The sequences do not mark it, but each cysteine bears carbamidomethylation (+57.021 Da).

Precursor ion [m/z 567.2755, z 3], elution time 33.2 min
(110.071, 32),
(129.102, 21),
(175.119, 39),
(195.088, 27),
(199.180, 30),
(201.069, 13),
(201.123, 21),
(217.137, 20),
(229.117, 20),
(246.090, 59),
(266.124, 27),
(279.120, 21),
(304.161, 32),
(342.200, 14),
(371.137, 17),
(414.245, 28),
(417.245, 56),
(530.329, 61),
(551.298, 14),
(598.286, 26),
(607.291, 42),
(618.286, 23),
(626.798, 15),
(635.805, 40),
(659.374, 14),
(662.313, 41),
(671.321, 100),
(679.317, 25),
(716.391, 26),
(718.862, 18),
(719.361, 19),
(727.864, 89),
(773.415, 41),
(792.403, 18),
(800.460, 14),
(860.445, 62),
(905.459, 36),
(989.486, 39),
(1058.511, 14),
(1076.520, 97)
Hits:
1) GGMLAGHSESGGELIER | 0.99
Modifications: none
Calculated monoisotopic mass: 1698.7995 Da
Error: +3.0 ppm
Intensity explained: 75%
Bonds covered: 14 of 16
Residues the ladder does not order: G1-M3
Fragment ions:
| m/z | ion |
|---|---|
| 175.119 | y1 |
| 304.161 | y2 |
| 417.245 | y3 |
| 530.329 | y4 |
| 659.374 | y5 |
| 716.391 | y6 |
| 773.415 | y7 |
| 860.445 | y8 |
| 989.486 | y9 |
| 1076.520 | y10 |
| 607.291 | y11++ |
| 635.805 | y12++ |
| 671.321 | y13++ |
| 727.864 | y14++ |
| 246.090 | b3 |
| 1058.511 | y10-H2O |
| 598.286 | y11-H2O++ |
| 626.798 | y12-H2O++ |
| 662.313 | y13-H2O++ |
| 718.862 | y14-H2O++ |
| 195.088 | int. GH |
| 266.124 | int. AGH |
| 110.071 | immonium H |
| 719.361 | y14-H2O++ isotope |

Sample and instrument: The sample was obtained from Homo sapiens. Fragment ions were generated by HCD.